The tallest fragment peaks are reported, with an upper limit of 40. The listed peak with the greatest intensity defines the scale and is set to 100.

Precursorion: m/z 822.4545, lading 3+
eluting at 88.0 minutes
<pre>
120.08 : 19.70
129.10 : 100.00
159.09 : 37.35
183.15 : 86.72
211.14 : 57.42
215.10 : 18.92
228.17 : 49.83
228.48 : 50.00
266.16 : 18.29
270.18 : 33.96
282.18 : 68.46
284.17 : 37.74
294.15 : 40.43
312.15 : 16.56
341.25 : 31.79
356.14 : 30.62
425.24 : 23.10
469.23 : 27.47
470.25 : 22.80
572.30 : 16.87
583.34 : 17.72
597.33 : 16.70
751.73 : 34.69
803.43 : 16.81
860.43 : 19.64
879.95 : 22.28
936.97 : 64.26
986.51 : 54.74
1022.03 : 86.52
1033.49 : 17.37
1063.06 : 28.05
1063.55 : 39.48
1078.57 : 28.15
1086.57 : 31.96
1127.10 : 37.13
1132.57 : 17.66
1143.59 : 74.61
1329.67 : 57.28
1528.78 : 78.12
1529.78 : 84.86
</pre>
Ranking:
#1 VKIPEELKPWLVEDWDLVTR: about even
#2 VKIPEELKPWLVDDWDLITR: less likely
More than one sequence is compatible with the scan.
Ion assignments for the first candidate:
<pre>
120.08 : 19.70 = unknown
129.10 : 100.00 = unknown
159.09 : 37.35 = W immonium
183.15 : 86.72 = unknown
211.14 : 57.42 = b2-NH3
215.10 : 18.92 = unknown
228.17 : 49.83 = b2
228.48 : 50.00 = unknown
266.16 : 18.29 = unknown
270.18 : 33.96 = unknown
282.18 : 68.46 = unknown
284.17 : 37.74 = unknown
294.15 : 40.43 = unknown
312.15 : 16.56 = unknown
341.25 : 31.79 = b3
356.14 : 30.62 = int. PEE
425.24 : 23.10 = unknown
469.23 : 27.47 = int. IPEE
470.25 : 22.80 = unknown
572.30 : 16.87 = unknown
583.34 : 17.72 = unknown
597.33 : 16.70 = int. PEELK
751.73 : 34.69 = unknown
803.43 : 16.81 = unknown
860.43 : 19.64 = unknown
879.95 : 22.28 = unknown
936.97 : 64.26 = unknown
986.51 : 54.74 = unknown
1022.03 : 86.52 = unknown
1033.49 : 17.37 = y8
1063.06 : 28.05 = unknown
1063.55 : 39.48 = unknown
1078.57 : 28.15 = unknown
1086.57 : 31.96 = unknown
1127.10 : 37.13 = unknown
1132.57 : 17.66 = y9
1143.59 : 74.61 = unknown
1329.67 : 57.28 = unknown
1528.78 : 78.12 = y12
1529.78 : 84.86 = y12 isotope
</pre>

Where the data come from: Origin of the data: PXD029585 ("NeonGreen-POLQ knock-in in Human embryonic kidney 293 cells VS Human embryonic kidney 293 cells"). The analysed material came from Homo sapiens. Experimental condition: strain: HEK-293T; material: nuclear extract; extract: mNeonGreen-Trap immunoprecipitation. Protease: trypsin. The peptide ions were fragmented by HCD; the mass spectrometer was Orbitrap Exploris 480.